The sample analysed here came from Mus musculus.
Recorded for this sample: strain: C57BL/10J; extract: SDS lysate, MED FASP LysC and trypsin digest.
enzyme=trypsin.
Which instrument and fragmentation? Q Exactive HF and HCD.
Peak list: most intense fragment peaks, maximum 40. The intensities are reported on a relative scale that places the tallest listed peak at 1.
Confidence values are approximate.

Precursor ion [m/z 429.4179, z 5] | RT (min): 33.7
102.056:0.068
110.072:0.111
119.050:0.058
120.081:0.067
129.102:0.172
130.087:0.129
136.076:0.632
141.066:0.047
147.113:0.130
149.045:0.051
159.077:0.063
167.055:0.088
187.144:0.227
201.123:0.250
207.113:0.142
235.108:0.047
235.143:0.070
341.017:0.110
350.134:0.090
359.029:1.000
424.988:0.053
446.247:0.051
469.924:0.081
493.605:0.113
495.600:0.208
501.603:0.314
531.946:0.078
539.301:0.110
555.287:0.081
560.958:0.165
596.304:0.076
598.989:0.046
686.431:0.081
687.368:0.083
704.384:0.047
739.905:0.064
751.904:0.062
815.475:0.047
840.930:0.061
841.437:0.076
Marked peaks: 147.11 is y(1) +K, 686.43 is y(6), 815.48 is y(7) +E, 446.25 is y(11)+++, 704.38 is y(12)++ +A, 469.92 is y(12)+++, 739.91 is y(13)++ +A, 493.61 is y(13)+++, 531.95 is y(14)+++ +D, 840.93 is y(15)++ +S, 560.96 is y(15)+++, 235.11 is b(2) +YA, 350.13 is b(3) +D, 129.10 is y(1)-H2O, 130.09 is y(1)-NH3, 201.12 is y(2)-NH3, 207.11 is a(2), 102.06 is immonium E, 110.07 is immonium H, 136.08 is immonium Y, 841.44 is y(15)++ isotope
Peptide call: YADLSDAANRNHEALRQAK [confident]
Modifications: none | Precursor mass error: -1.6 ppm | Bonds covered: 10 of 18 | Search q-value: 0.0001 | Residues whose order the peaks leave open: Y1-A2, N9-H12, A14-A18